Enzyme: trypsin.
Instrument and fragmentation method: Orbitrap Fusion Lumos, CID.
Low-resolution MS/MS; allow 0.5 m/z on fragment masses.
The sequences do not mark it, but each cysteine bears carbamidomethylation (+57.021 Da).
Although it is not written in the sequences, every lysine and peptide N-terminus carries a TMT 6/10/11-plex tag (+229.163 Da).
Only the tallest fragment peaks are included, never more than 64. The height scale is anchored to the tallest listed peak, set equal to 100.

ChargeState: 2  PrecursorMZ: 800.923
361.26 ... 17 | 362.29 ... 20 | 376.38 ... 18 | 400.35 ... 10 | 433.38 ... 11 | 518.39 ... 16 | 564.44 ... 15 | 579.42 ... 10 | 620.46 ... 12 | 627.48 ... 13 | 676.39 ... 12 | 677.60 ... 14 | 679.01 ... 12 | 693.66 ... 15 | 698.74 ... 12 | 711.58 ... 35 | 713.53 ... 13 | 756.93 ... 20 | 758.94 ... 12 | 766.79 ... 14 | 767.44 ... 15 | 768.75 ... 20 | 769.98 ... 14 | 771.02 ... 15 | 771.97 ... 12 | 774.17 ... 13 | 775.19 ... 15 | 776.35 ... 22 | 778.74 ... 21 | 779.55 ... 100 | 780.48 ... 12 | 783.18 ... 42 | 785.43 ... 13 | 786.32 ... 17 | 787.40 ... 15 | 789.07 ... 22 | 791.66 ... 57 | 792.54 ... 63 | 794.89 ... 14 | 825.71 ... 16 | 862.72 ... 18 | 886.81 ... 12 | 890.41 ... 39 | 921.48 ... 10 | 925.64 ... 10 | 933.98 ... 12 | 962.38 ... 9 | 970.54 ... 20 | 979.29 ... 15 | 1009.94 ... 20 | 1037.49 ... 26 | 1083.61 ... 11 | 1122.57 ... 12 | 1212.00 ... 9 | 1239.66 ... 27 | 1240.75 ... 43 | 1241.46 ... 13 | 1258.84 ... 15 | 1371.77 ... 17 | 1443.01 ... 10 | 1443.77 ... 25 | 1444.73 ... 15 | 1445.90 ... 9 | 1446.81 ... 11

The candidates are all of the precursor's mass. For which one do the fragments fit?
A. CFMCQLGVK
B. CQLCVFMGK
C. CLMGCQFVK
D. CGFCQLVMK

Option B: CQLCVFMGK. Count the b and y ions that match: 3 for A, 11 for B, 3 for C and 2 for D.

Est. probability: 99%
Marked peaks: b5 890.41 | y4 711.58 | b6 1037.49 | y6 970.54 | a1 362.29 | y1 376.38 | b2 518.39 | y3 564.44 | y7 1083.61 | y2 433.38